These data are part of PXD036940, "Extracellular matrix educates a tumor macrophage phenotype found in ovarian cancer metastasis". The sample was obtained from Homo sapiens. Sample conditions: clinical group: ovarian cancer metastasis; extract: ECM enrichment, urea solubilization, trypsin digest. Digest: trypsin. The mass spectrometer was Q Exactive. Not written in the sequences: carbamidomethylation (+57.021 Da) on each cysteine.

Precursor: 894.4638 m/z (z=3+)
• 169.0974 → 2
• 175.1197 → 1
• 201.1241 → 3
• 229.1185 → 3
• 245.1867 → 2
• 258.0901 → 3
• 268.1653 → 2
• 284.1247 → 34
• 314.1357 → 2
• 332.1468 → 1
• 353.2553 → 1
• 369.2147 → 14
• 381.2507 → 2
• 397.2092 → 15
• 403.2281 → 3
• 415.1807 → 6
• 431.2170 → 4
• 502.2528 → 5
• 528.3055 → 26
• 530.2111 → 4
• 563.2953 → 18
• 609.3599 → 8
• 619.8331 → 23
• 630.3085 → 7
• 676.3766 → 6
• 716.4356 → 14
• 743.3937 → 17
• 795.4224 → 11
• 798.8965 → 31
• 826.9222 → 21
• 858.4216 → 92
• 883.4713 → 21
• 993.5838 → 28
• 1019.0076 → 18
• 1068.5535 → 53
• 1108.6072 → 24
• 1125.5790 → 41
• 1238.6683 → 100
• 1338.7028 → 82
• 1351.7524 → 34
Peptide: GHHVAQLDPLGILDADLDSSVPADII
Confidence: almost certain, 99%
Mods: none; Precursor error: -0.5 ppm; Explained intensity: 72%; Protein: 2-oxoglutarate dehydrogenase complex component E1 (OGDH, Q02218); Location: 141-166; Precursor neutral mass: 2680.370 Da; Peptide ends: one end was not made by the enzyme; Order not fixed by the main ion series: G1-H3, P9-L10, D14-D16, D18-V21, P22-D24
Peaks accounted for:
• 169.0974 → 2 internal PA
• 175.1197 → 1 ?
• 201.1241 → 3 internal LD-CO
• 229.1185 → 3 internal LD
• 245.1867 → 2 y2+
• 258.0901 → 3 ?
• 268.1653 → 2 internal PLG
• 284.1247 → 34 internal PAD
• 314.1357 → 2 b3-H2O+
• 332.1468 → 1 b3+
• 353.2553 → 1 ?
• 369.2147 → 14 ?
• 381.2507 → 2 internal PLGI
• 397.2092 → 15 internal PADI
• 403.2281 → 3 ?
• 415.1807 → 6 internal LDAD
• 431.2170 → 4 b4+
• 502.2528 → 5 b5+
• 528.3055 → 26 y5+
• 530.2111 → 4 ?
• 563.2953 → 18 b11++
• 609.3599 → 8 y6-H2O+
• 619.8331 → 23 b12++
• 630.3085 → 7 b6+
• 676.3766 → 6 b13++
• 716.4356 → 14 ?
• 743.3937 → 17 b7+
• 795.4224 → 11 ?
• 798.8965 → 31 ?
• 826.9222 → 21 b16++
• 858.4216 → 92 b8+
• 883.4713 → 21 b17++
• 993.5838 → 28 ?
• 1019.0076 → 18 b20-H2O++
• 1068.5535 → 53 b10+
• 1108.6072 → 24 ?
• 1125.5790 → 41 b11+
• 1238.6683 → 100 b12+
• 1338.7028 → 82 ?
• 1351.7524 → 34 b13+